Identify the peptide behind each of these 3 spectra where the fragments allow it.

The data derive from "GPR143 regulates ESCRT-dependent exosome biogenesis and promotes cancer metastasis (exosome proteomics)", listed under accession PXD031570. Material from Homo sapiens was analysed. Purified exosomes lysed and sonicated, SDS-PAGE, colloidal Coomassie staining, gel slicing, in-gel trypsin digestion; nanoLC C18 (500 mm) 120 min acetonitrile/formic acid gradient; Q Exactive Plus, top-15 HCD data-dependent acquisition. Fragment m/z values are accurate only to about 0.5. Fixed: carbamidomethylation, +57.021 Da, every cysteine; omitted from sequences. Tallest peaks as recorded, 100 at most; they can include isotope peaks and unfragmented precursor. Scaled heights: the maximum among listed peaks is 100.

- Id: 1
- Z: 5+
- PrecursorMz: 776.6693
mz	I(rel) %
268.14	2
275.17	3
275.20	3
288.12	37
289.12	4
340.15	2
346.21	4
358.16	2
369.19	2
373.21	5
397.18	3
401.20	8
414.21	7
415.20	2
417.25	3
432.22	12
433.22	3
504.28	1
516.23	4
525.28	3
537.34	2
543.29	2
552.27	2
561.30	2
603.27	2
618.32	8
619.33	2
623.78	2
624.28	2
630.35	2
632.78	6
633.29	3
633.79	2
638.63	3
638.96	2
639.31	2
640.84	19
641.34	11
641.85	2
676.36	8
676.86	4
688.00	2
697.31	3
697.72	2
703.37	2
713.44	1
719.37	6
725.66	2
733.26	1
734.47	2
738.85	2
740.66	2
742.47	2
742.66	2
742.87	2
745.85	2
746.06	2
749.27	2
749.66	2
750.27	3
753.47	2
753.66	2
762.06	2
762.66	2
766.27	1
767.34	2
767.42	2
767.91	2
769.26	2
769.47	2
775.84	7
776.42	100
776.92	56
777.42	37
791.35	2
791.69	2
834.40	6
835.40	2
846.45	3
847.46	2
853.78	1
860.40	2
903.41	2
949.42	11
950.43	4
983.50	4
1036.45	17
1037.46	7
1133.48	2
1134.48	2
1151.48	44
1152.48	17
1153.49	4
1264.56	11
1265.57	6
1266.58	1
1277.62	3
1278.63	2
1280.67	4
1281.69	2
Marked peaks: none
Possible peptides: unassigned

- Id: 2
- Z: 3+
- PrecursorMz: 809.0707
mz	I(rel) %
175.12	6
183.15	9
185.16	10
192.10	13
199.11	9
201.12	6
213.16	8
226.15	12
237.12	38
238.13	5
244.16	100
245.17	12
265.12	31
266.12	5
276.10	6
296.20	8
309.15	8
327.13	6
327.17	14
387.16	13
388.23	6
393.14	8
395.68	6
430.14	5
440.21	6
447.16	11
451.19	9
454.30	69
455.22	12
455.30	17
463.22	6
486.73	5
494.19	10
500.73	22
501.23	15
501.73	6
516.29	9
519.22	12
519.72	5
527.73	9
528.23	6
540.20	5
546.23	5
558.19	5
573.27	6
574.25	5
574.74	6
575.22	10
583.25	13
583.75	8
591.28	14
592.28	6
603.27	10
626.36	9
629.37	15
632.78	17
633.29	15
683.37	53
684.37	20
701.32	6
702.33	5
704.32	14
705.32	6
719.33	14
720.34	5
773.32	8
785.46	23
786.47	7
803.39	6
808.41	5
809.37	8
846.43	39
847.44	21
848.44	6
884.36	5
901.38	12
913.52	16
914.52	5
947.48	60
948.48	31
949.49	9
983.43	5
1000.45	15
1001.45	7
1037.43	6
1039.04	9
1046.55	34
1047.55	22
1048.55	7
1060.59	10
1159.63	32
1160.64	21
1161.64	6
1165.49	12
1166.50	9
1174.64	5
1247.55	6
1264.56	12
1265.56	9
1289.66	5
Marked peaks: none
Possible peptides: no confident match

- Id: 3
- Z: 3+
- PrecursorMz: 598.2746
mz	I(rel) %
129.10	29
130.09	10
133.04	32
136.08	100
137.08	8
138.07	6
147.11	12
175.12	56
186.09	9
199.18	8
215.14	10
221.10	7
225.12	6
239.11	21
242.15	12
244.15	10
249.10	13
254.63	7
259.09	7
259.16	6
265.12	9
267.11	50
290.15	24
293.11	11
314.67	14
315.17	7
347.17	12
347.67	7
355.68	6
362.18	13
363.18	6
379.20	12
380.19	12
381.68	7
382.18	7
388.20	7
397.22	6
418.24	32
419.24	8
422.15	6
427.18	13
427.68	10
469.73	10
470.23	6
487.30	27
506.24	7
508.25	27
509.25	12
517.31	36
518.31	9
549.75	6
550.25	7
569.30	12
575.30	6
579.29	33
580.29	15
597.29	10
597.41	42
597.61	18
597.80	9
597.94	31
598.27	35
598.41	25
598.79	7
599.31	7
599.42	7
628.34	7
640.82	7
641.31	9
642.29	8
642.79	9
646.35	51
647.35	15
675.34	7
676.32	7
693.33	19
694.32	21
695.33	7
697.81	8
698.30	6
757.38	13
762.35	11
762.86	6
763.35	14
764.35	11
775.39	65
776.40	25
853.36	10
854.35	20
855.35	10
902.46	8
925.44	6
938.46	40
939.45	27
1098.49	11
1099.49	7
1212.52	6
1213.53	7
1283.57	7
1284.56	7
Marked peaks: none
Possible peptides: unknown